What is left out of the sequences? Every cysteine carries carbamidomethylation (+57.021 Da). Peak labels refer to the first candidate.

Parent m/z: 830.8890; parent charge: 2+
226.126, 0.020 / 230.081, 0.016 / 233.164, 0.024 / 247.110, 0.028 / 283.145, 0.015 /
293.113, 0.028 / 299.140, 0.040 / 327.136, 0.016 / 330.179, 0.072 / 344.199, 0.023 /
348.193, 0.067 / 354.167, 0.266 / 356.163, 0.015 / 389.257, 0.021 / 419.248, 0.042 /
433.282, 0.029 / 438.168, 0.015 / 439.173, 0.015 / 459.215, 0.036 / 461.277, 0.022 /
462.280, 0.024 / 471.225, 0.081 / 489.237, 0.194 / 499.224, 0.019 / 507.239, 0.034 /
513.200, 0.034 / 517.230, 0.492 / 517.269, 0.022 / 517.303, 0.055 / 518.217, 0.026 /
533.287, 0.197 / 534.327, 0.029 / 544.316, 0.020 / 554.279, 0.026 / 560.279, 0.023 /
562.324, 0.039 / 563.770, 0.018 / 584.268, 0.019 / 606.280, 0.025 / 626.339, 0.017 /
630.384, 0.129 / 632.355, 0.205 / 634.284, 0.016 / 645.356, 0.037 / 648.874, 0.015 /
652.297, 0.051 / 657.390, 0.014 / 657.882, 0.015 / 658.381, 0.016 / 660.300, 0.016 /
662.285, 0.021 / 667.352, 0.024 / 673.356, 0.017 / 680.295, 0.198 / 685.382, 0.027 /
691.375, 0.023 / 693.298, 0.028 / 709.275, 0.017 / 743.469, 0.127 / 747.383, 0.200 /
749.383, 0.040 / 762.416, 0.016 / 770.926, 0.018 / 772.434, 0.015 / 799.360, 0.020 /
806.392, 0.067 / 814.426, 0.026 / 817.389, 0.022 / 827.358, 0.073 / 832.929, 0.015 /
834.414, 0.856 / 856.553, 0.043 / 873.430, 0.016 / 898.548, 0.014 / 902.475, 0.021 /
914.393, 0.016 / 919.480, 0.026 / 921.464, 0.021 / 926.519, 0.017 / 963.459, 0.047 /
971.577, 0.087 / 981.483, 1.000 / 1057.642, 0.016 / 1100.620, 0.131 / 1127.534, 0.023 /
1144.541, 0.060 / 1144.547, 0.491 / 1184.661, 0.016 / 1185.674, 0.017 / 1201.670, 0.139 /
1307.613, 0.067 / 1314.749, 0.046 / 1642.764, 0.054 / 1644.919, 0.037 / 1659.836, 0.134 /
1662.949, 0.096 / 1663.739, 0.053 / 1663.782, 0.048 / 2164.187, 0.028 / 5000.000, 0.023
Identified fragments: [(419.248, "y(3) +MLR"), (533.287, "y(4) +N"), (632.355, "y(5) +V"), (747.383, "y(6) +D"), (834.414, "y(7) +S"), (981.483, "y(8) +F"), (1144.547, "y(9) +Y"), (1307.613, "y(10) +Y"), (354.167, "b(3) +(pyro)-QIE"), (517.230, "b(4) +Y"), (680.295, "b(5) +Y"), (827.358, "b(6) +F"), (914.393, "b(7) +S"), (817.389, "y(7)-NH3"), (563.770, "y(9)-H2O++"), (499.224, "b(4)-H2O"), (662.285, "b(5)-H2O"), (489.237, "a(4)"), (652.297, "a(5)"), (293.113, "internal EY"), (299.140, "internal YY-CO"), (327.136, "internal YY"), (513.200, "internal YFSD")]
Leading candidate: (pyro)-QIEYYFSDVNMLR
Match confidence: 99%
Lower-ranked matches: none in contention
Mods: cyclisation to pyroglutamate on the N-terminus | Formula: C76H109N17O23S | Calculated mass: 1659.7603 Da | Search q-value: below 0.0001

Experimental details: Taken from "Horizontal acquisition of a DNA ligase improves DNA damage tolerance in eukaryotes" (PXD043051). Derived from Adineta vaga. The sample: material: whole animal soluble protein extract. Peptides were generated by digestion with trypsin. Measurements were performed with timsTOF Pro as the instrument.